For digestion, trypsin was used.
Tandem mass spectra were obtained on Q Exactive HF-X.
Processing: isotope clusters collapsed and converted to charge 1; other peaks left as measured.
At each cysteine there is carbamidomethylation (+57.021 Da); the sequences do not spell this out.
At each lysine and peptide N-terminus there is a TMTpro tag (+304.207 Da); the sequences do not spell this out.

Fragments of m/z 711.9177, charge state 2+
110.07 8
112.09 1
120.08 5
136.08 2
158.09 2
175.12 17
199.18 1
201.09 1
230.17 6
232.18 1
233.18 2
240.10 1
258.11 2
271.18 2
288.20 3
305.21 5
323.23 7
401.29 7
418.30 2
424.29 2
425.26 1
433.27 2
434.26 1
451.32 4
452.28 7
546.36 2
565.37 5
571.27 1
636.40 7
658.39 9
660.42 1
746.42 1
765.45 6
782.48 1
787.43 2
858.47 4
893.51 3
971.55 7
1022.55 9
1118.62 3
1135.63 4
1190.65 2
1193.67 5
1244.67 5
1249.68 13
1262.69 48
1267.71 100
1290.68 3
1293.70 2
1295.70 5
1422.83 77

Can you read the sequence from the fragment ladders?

The precursor has m/z 711.9177 and charge 2+, which gives a neutral mass of 1421.821 Da.

The y series goes from the C-terminus, and its starting value is water plus a proton (19.018):
y1 175.12: +156.10 = R
y2 288.20: +113.08 = L/I
y3 401.29: +113.09 = L/I
y5 658.39: +257.10 = a gap (could be A + W, or C(+57.02) + P, or E + Q, in either order)
y6 787.43: +129.04 = E
y7 858.47: +71.04 = A
y8 971.55: +113.08 = L/I
MH+ exceeds the last y ion by 451.28, corresponding to F with the terminal +304.21

Starting from a proton (1.007), the b series reads from the N-terminus:
b1 452.28: +451.27 = F with the terminal +304.21
b2 565.37: +113.09 = L/I
b3 636.40: +71.03 = A
b4 765.45: +129.05 = E
b5 893.51: +128.06 = Q
b6 1022.55: +129.04 = E
b7 1135.63: +113.08 = L/I
Subtract the last b ion from the whole peptide (MH+, less water): 269.19 = a gap (could be L/I + R, in either order)

The spectrum matches FLAEQELIR, whose calculated mass is 1421.820 Da. The steps do not tell L from I, so the letters chosen there are not shown by the ladders.

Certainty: 0.99
Peak assignments:
parent 1422.83
y1 175.12
y5 658.39
b6 1022.55
y3 401.29
b3 636.40
b1 452.28
y8 971.55
b4 765.45
b2 565.37
tag ion 305.21
immonium F 120.08
b7 1135.63
y7 858.47
b5 893.51
y2 288.20
a1 424.29
y1-NH3 158.09
y2-NH3 271.18
y6 787.43
immonium R-NH3 112.09